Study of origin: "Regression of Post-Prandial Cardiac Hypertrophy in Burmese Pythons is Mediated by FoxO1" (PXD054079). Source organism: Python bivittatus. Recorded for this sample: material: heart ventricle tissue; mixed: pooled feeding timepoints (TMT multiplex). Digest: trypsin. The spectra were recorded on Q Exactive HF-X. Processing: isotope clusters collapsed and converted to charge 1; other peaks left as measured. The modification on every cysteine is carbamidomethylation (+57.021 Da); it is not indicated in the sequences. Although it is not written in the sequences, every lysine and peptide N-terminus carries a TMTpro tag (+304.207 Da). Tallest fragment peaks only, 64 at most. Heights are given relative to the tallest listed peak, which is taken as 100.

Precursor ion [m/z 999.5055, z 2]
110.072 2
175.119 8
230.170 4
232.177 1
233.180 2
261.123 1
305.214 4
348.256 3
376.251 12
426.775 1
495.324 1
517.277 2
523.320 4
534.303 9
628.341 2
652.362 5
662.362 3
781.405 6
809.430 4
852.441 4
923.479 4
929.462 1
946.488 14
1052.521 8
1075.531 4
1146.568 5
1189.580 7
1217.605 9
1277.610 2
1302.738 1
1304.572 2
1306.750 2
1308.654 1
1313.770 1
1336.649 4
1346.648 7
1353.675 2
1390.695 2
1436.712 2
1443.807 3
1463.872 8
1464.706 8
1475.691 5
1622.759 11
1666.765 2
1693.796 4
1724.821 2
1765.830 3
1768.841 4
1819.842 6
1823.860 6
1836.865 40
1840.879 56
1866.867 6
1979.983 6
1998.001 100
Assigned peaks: 175.119 is y1 +R; 534.303 is y4 +PYV; 662.362 is y5 +Q; 809.430 is y6 +F; 946.488 is y7 +H; 1075.531 is y8 +E; 1146.568 is y9 +A; 1217.605 is y10 +A; 1346.648 is y11 +E; 1475.691 is y12 +E; 1622.759 is y13 +F; 376.251 is b1 +A; 523.320 is b2 +F; 652.362 is b3 +E; 781.405 is b4 +E; 852.441 is b5 +A; 923.479 is b6 +A; 1052.521 is b7 +E; 1189.580 is b8 +H; 1336.649 is b9 +F; 1464.706 is b10 +Q; 1724.821 is b12 +PY; 517.277 is y4-NH3; 929.462 is y7-NH3; 348.256 is a1; 495.324 is a2; 1308.654 is a9; 1436.712 is a10; 1998.001 is p; 110.072 is imm H; 305.214 is whole tag
Proposed sequence: AFEEAAEHFQPYVR, 99%
Modified residues: only the fixed ones | Formula: C86[13C]7H133N21[15N]2O26 | From protein: Calsequestrin (CASQ2, A0A9F2WK48) | Protein's organism: Python bivittatus | Precursor neutral mass: 1996.996 Da